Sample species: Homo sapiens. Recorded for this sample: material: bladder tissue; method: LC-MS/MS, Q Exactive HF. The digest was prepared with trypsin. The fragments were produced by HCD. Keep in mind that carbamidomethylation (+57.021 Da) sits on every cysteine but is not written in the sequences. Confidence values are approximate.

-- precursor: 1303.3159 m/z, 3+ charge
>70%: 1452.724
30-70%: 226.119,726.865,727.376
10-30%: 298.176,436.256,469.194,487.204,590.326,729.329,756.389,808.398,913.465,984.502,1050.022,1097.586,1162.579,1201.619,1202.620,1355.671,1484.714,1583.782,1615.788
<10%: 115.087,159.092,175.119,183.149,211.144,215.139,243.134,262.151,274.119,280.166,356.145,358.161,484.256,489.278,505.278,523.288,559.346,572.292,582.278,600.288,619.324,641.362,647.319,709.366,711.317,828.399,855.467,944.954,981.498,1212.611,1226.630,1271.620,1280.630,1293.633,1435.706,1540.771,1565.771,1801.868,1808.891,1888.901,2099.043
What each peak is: {"y1": 175.12, "y2": 262.15, "y4": 489.28, "y5": 590.33, "y7": 913.47, "y8": 984.50, "y9": 1097.59, "y10": 1226.63, "y12": 1452.72, "y12^2": 726.87, "y13": 1615.79, "y13^2": 808.40, "y14": 1801.87, "y15": 1888.90, "y15^2": 944.95, "y17": 2099.04, "y17^2": 1050.02, "y19^2": 1162.58, "b2": 243.13, "b4": 487.20, "b5": 600.29, "b6": 729.33, "b7": 828.40, "b12": 1355.67, "b13": 1484.71, "b14": 1583.78, "b16": 1808.89, "y12-NH3": 1435.71, "b4-H2O": 469.19, "b5-H2O": 582.28, "b6-H2O": 711.32, "b14-H2O": 1565.77, "a2": 215.14, "a5": 572.29, "int PL-CO": 183.15, "int PL": 211.14, "int PQ": 226.12, "int SW": 274.12, "int PLS-H2O": 280.17, "int PLS": 298.18, "int PEE": 356.15, "int LED": 358.16, "int PQPL": 436.26, "int PLSW": 484.26, "int PQPLS": 523.29, "int PLSWY": 647.32, "int PQPLSW": 709.37, "W immonium": 159.09}
Sequence: ELEDLEVDGQKVEVPQPLSWYPEELAWHTNLSR at M+1 (prob. 90%)
Modified residues: none | Backbone bonds with an ion: 21 of 32 | From protein: RNA cytosine C(5)-methyltransferase NSUN2 (NSUN2, Q08J23) | Residues: 101-133 | Species: Homo sapiens | Measured neutral mass: 3906.926 Da (M+1 peak) | Order not shown by the fragments: E1-L2, E3-D4, D8-V12, P15-Q16, P17-L18, P22-E23, W27-H28, N30-L31